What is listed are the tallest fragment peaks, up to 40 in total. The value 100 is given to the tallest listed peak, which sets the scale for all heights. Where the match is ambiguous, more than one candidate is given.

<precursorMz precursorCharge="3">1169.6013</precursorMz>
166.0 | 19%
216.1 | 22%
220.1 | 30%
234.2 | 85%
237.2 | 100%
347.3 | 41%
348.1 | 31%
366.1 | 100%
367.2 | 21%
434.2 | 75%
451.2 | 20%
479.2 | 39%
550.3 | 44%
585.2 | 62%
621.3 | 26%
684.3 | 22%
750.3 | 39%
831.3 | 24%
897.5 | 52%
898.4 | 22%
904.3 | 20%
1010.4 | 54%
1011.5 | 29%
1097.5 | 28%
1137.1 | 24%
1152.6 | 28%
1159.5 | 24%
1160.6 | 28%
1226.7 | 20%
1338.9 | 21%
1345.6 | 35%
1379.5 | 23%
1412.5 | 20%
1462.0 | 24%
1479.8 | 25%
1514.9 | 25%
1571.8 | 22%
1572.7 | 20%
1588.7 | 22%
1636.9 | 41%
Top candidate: VHELAAEFISKPQNLEILEGEKAEFVC(triox)SISK (confidence 90%)
Modified residues: trioxidation on C27 | Molecular formula: C155H248N38O52S | Mass error: +4.9 ppm | Matched intensity: 80% | Organism: Homo sapiens
Peak identities:
216.1,y2-H2O
220.1,b2-NH3
234.2,y2
237.2,b2
347.3,y3
366.1,b3
367.2,b3 iso1
434.2,y4
451.2,a4
479.2,b4
550.3,b5
585.2,y5
621.3,b6
684.3,y6
750.3,b7
831.3,y7
897.5,b8
898.4,b8 iso1
904.3,b16(2+)
1010.4,b9 or y27(3+)
1097.5,b10
1159.5,y10
1338.9,b24(2+)
1345.6,y12
1379.5,y24(2+)
1412.5,b25(2+)
1462.0,b26(2+)
1514.9,y27(2+)
1571.8,y28(2+) or b28-H2O(2+)

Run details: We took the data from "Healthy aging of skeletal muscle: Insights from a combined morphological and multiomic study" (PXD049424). Sample: Homo sapiens. Recorded for this sample: material: skeletal muscle biopsy; clinical group: healthy (no neuromuscular disorder); extract: whole tissue protein lysate, tryptic digest. Protease for the digest: trypsin. Data were collected with HCD fragmentation on Orbitrap Fusion Lumos. MS2 resolution: low (0.5 m/z tolerance).